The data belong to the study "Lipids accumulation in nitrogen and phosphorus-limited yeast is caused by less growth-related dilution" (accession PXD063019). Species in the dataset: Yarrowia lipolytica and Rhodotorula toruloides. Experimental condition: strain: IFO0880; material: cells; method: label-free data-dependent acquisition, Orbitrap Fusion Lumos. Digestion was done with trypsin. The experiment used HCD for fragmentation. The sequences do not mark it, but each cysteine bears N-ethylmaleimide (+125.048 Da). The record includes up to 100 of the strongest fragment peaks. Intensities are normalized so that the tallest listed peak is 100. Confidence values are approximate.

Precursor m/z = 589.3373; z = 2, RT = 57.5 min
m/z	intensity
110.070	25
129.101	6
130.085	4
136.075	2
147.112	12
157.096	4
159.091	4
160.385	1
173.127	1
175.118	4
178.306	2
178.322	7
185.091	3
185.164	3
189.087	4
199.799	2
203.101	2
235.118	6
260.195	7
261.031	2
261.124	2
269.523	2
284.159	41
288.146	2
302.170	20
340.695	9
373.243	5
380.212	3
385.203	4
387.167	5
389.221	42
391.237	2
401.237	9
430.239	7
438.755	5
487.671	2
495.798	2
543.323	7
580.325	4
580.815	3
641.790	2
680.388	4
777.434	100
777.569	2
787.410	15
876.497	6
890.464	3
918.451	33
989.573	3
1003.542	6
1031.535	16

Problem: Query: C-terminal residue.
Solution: R, that is, arginine.

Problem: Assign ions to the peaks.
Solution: 175.12 -> y1, 430.24 -> y4, 543.32 -> y5, 680.39 -> y6, 340.70 -> y6++, 777.43 -> y7, 389.22 -> y7++, 876.50 -> y8, 438.76 -> y8++, 989.57 -> y9, 189.09 -> b2, 302.17 -> b3, 401.24 -> b4, 1003.54 -> b10, 380.21 -> y7-H2O++, 284.16 -> b3-H2O, 373.24 -> a4, 580.33 -> precursor-H2O++, 580.82 -> precursor-NH3++, 157.10 -> int. SP-CO, 185.09 -> int. SP, 235.12 -> int. PH, 110.07 -> imm. H

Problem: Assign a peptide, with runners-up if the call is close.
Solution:
  STLVPHLSPAR (99%)

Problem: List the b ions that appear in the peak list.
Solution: b2, b3, b4 and b10.

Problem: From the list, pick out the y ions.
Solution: y1, y4, y5, y6, y7, y8 and y9.

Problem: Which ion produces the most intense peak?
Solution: m/z 777.434 is assigned as y7, that is, the last 7 residues (PHLSPAR), charge 1+.